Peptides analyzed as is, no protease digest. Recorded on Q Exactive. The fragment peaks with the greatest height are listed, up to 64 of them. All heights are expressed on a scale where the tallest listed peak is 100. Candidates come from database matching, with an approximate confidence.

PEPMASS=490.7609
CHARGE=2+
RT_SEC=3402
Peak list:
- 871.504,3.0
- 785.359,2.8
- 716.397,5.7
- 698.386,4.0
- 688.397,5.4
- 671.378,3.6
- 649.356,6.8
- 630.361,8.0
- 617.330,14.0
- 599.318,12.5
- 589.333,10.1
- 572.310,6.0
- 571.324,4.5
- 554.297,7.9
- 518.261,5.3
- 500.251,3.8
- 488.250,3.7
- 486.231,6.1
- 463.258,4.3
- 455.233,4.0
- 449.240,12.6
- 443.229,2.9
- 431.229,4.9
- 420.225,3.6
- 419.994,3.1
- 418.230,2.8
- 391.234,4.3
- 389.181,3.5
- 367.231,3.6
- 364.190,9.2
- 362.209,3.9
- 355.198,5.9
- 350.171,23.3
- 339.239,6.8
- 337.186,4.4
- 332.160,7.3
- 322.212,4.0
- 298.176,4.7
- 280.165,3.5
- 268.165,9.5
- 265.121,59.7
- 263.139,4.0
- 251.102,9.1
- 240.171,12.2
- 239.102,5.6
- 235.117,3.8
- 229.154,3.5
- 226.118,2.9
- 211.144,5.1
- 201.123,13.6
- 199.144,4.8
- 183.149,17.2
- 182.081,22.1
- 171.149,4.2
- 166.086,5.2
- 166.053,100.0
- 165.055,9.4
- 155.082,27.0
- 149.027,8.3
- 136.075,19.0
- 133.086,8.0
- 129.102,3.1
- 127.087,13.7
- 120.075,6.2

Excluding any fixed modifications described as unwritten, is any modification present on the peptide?
Yes: oxidation on M9.

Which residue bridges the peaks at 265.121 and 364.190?
Spacing 99.069 -> valine (V), residue mass 99.068.

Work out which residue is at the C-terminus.
It is methionine (M).

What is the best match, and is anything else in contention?
GPISYVVVM[Oxidation] (0.99)

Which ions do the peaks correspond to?
a2 127.087, Y immonium 136.075, b2 155.082, y1 166.053, int VV-CO 171.149, int PI-CO 183.149, int VV 199.144, y2-CH4SO 201.123, int PI 211.144, a3 240.171, int SY 251.102, int YV 263.139, y2 265.121, b3 268.165, int PIS-H2O 280.165, int PIS 298.176, int SYV-H2O 332.160, b4-H2O 337.186, int SYV 350.171, b4 355.198, int YVV 362.209, y3 364.190, int SYVV 449.240, y4 463.258, b5-H2O 500.251, b5 518.261, a6 589.333, b6-H2O 599.318, b6 617.330, y6-CH4SO 649.356, b7-H2O 698.386, b7 716.397

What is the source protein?
Heterogeneous nuclear ribonucleoprotein L (HNRNPL, P14866), residues 126 to 134.

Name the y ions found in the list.
y1, y2, y3 and y4.

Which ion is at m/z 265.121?
The signal at m/z 265.121 is annotated y2: the last 2 residues (VM), charge 1+.